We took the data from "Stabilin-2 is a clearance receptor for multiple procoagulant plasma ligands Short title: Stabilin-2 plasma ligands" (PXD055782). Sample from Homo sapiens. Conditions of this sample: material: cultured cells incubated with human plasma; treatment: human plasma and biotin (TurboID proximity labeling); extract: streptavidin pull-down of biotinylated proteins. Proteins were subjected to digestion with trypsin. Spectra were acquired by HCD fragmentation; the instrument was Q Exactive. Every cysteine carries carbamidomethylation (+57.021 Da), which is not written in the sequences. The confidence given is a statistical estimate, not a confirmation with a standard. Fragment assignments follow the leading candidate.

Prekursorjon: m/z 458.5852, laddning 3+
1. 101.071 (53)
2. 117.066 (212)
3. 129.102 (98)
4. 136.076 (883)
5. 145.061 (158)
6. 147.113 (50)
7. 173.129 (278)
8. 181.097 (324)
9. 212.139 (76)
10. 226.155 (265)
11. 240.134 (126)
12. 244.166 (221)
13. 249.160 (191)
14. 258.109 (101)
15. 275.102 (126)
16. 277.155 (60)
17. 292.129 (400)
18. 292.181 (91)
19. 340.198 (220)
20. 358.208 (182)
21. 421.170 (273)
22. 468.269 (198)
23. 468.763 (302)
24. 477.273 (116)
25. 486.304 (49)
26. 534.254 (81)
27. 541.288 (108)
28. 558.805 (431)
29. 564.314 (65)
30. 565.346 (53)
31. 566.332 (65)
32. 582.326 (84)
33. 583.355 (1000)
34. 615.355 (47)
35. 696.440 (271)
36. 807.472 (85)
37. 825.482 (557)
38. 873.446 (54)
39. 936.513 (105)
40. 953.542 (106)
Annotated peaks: y1 147.113 | y2 244.166 | y3 358.208 | y4 486.304 | y5 583.355 | y5²⁺ 292.181 | y6 696.440 | y7 825.482 | y8 953.542 | y8²⁺ 477.273 | y9²⁺ 558.805 | b2 145.061 | y1-H2O 129.102 | y2-H2O 226.155 | y3-H2O 340.198 | y5-NH3 566.332 | y7-H2O 807.472 | y8-NH3 936.513 | y8-H2O²⁺ 468.269 | y8-NH3²⁺ 468.763 | b3-H2O 240.134 | a2 117.066 | int IY-CO 249.160 | int QE 258.109 | int IY 277.155 | int YQ 292.129 | int YQE 421.170 | int IYQE 534.254 | immonium Q 101.071 | immonium Y 136.076
Interpretation: GSIYQELPKNPK
Confidence: 99%
Elemental formula: C62H100N16O19
Precursor error: -0.9 ppm
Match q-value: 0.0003
Taxon: Homo sapiens